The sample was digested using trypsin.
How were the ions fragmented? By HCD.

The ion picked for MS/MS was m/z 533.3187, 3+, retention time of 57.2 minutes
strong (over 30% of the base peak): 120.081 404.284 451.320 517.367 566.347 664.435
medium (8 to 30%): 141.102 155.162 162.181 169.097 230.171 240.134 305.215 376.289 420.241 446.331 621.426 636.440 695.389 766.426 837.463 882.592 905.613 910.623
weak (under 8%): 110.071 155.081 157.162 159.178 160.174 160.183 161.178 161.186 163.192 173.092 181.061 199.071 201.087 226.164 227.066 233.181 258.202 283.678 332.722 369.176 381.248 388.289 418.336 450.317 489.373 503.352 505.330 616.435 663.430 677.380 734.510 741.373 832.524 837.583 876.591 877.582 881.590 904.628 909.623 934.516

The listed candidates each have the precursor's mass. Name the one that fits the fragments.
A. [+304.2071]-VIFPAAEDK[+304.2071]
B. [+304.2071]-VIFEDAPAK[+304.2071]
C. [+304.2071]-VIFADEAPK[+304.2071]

(A)
Matches (b and y ions) = 12 for A, 6 for B and 6 for C.

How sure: 99%
Fragment matches: imm F at 120.081 | int PA-CO at 141.102 | int PA at 169.097 | int AE-CO at 173.092 | int AE at 201.087 | y1++ at 226.164 | int PAA at 240.134 | y2++ at 283.678 | whole tag at 305.215 | int PAAE at 369.176 | a1 at 376.289 | b1 at 404.284 | y1 at 451.320 | a2 at 489.373 | b2 at 517.367 | y2 at 566.347 | a3 at 636.440 | b3 at 664.435 | y3-H2O at 677.380 | y3 at 695.389 | y4 at 766.426 | b5 at 832.524 | y5 at 837.463 | y6 at 934.516